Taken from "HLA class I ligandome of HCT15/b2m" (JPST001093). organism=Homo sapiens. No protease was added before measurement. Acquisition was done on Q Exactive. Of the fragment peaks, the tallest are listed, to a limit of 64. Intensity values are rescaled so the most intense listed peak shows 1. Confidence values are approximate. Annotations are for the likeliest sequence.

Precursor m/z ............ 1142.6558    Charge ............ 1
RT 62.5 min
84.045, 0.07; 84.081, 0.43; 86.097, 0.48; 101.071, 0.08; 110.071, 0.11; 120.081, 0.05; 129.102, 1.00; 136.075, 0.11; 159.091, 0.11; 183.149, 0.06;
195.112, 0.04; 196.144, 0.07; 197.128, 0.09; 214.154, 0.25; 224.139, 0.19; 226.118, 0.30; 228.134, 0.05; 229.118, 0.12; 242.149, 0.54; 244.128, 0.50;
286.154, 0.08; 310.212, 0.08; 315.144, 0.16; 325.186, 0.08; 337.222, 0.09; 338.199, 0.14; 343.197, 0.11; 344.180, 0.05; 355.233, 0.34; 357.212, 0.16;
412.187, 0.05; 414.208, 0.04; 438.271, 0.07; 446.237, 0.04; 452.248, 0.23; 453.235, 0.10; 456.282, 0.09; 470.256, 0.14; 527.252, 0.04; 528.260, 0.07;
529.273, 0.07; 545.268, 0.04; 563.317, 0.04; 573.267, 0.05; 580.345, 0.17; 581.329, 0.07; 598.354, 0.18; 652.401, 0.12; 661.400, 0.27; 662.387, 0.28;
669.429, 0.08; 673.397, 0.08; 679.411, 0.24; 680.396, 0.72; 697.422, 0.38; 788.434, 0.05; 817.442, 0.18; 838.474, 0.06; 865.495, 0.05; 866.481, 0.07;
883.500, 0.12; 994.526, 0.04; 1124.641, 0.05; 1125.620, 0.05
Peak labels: Q-NH3 immonium (84.045), K-NH3 immonium (84.081), L/I immonium (86.097), a1 (101.071), W immonium (159.091), a2 (214.154), internal ID (229.118), b2 (242.149), internal DK (244.128), internal VW (286.154), internal WQ (315.144), internal DKV (343.197), b3 (355.233), internal IDK (357.212), y3 (446.237), b4-H2O (452.248), b4-NH3 (453.235), internal IDKV (456.282), b4 (470.256), internal DKVW (529.273), b5-H2O (580.345), b5-NH3 (581.329), b5 (598.354), a6 (669.429), y5 (673.397), b6-H2O (679.411), b6-NH3 (680.396), b6 (697.422), y6 (788.434), b7-H2O (865.495), b7-NH3 (866.481), b7 (883.500), b8-NH3 (994.526), precursor-H2O (1124.641), precursor-NH3 (1125.620)
Peptide: QLIDKVWQL
Reliability: near certain
Other candidates: -
Elemental formula: C54H87N13O14; Calculated monoisotopic mass: 1141.6495 Da; Backbone bonds with an ion: 6 of 8; Protein's organism: Homo sapiens